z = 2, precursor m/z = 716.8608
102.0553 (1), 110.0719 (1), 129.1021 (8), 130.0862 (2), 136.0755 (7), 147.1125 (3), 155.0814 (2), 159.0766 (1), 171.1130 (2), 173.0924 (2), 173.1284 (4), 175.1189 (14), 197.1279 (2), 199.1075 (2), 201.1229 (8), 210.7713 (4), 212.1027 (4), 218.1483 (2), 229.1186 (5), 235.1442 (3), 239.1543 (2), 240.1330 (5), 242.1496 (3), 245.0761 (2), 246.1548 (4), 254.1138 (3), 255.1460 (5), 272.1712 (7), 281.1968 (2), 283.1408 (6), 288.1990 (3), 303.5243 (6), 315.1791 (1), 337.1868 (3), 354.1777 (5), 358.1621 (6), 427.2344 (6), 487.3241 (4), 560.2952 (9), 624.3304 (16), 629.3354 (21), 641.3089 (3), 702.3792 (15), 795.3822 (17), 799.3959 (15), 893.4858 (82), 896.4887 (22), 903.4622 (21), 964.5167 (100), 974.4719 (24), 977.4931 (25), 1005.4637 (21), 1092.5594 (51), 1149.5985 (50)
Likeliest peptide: DAPGGAAGSYNALIR
Match confidence: 90%
Modifications: none
Calculated monoisotopic mass: 1431.7106 Da
Bonds covered: 6 of 14
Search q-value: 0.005
Source protein: CCAAT-binding factor domain-containing protein (CHLRE_01g068377v5, A0A2K3E8I4)
Position in protein: 621-635
Species: Chlamydomonas reinhardtii
Neutral mass: 1431.707 Da
Matched peaks:
* 136.0755 = immonium Y
* 155.0814 = int PG
* 159.0766 = a2
* 175.1189 = y1
* 212.1027 = int PGG
* 283.1408 = int APGG
* 288.1990 = y2
* 354.1777 = int PGGAA
* 893.4858 = y8
* 964.5167 = y9
* 1092.5594 = y11
* 1149.5985 = y12

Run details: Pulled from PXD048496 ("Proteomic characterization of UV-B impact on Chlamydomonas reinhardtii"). Organism(s): Chlamydomonas reinhardtii. Recorded for this sample: material: cells, membrane-enriched pellet; treatment: control (UV-B blocked); time: 16 h; medium: High Salt Medium. Digest: trypsin. The instrument was Q Exactive HF.